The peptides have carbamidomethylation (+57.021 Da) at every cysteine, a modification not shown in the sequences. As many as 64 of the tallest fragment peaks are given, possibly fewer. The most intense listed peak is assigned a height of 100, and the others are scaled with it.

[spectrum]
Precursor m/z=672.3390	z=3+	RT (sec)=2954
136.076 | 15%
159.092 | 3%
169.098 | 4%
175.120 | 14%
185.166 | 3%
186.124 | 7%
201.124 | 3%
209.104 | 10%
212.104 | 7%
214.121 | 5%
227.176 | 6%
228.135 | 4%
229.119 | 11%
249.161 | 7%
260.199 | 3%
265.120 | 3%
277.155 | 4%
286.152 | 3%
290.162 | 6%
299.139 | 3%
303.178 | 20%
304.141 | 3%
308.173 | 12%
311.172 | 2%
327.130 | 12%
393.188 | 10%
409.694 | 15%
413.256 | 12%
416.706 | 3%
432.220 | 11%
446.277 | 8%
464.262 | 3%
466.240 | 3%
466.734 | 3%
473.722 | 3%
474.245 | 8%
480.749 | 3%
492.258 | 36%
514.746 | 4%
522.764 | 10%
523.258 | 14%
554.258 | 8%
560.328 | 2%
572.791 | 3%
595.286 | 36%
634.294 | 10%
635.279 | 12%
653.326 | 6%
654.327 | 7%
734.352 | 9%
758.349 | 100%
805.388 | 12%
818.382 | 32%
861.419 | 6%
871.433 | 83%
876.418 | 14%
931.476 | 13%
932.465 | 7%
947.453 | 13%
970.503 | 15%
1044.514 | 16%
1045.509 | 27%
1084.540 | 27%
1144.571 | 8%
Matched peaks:
ion	m/z
y1	175.120
y2	303.178
y3	432.220
y4	595.286
y5	758.349
y6	871.433
y7	970.503
y8	1084.540
b4	393.188
b5	492.258
b8	818.382
b8²⁺	409.694
b9	931.476
b9²⁺	466.240
b10	1045.509
b10²⁺	523.258
b11	1144.571
b11²⁺	572.791
y2-NH3	286.152
b3-H2O	304.141
b5-H2O	474.245
b10-NH3²⁺	514.746
a5	464.262
NV-CO internal	186.124
DL-CO internal	201.124
HA internal	209.104
PN internal	212.104
NV internal	214.121
LN internal	228.135
DL internal	229.119
IY-CO internal	249.161
IY internal	277.155
HAV internal	308.173
VPN internal	311.172
PND internal	327.130
PNDLN internal	554.258
PNDLNV internal	653.326
immonium Y	136.076
Matches:
1. SPHAVPNDLNVIYYEQR: 99%
Modified residues: none
Chemical formula: C90H135N25O28
Theoretical neutral mass: 2013.9908 Da
Error: +2.1 ppm
Cleavages seen: 11 of 16
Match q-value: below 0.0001
Protein: Oxidoreductase, FMN-binding (BruAb2_0331, Q579C2)
Location: 29-45
Species: Brucella abortus

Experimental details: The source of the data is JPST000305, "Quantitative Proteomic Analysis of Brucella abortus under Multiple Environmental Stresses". The sample was prepared from Brucella abortus. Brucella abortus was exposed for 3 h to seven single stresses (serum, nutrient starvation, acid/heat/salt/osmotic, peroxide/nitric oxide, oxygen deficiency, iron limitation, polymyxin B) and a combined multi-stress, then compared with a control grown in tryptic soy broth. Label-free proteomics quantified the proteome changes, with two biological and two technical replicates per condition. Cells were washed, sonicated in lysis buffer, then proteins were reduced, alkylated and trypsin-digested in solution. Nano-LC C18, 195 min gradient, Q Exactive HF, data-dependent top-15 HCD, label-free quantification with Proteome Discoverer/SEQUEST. Recorded for this sample: strain: 104-M; material: cells. The peptides result from digestion with trypsin.